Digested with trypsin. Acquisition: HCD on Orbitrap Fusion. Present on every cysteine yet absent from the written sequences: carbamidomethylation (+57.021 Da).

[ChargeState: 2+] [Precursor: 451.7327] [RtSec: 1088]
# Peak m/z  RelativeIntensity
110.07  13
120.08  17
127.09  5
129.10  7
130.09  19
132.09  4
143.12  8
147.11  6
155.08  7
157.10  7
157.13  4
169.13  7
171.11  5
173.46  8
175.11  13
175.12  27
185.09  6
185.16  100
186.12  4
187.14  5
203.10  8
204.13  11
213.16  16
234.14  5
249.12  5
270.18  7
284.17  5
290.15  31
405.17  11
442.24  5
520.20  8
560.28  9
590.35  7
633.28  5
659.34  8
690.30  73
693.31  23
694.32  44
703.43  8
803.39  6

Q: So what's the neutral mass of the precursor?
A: Applying (m/z − 1.00728) × 2 yields 901.451 Da.

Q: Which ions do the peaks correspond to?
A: y1 = 175.12, y2 = 290.15, y3 = 405.17, y4 = 520.20, y5 = 633.28, y6 = 690.30, y7 = 803.39, b2 = 213.16, b3 = 270.18, a2 = 185.16, int(IG-CO) = 143.12, int(IG) = 171.11

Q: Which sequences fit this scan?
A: VIGIDDDR (0.99)

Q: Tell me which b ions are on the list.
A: b2 and b3.

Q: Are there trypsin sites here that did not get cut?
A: Missed sites: 0.